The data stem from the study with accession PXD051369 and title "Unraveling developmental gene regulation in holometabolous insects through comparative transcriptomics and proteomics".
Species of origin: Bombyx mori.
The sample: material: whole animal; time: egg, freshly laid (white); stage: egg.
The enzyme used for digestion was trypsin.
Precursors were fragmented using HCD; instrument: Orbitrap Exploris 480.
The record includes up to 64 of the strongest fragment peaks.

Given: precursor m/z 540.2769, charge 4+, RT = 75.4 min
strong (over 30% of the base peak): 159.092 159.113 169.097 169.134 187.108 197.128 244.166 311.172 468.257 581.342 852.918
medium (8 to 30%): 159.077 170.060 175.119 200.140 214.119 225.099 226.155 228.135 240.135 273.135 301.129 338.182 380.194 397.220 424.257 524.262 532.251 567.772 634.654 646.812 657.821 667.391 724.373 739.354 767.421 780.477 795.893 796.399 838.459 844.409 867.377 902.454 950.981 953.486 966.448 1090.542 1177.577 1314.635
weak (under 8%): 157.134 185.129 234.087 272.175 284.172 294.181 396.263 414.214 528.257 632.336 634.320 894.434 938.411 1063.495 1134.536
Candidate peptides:
  VSAPVNLYHSHDAWLAH[+15.9949]PK (confidence 90%)
Modified residues: oxidation on H17; Molecular formula: C99H144N28O27; Calculated monoisotopic mass: 2157.0756 Da; Protein: Egg-specific protein (693022, Q17219); Position in protein: 490-508; Precursor neutral mass: 2157.078 Da
Peak identities: {"y2": 244.17, "y3": 397.22, "y4": 468.26, "y5": 581.34, "y6": 767.42, "y7": 838.46, "y8": 953.49, "y9": 1090.54, "y10": 1177.58, "y11": 1314.64, "y11^2+": 657.82, "y12^2+": 739.35, "y13^2+": 795.89, "y14^2+": 852.92, "y15^2+": 902.45, "y16^2+": 950.98, "y16^3+": 634.32, "b2": 187.11, "y2-H2O": 226.16, "y3-NH3": 380.19, "y14-NH3^2+": 844.41, "b2-H2O": 169.10, "b3-H2O": 240.14, "a2": 159.11, "int. LA-CO": 157.13, "int. SA": 159.08, "int. PV-CO": 169.13, "int. LA": 185.13, "int. PV": 197.13, "int. NL-CO": 200.14, "int. VN": 214.12, "int. HS": 225.10, "int. NL": 228.14, "int. YH-CO": 273.14, "int. YH": 301.13, "int. PVN": 311.17, "int. LAH[+15.9949]": 338.18, "int. LYH": 414.21, "int. PVNL": 424.26, "int. WLAH[+15.9949]": 524.26, "int. NLYH": 528.26, "immonium W": 159.09, "y16^3+ 13C": 634.65, "y13^2+ 13C": 796.40}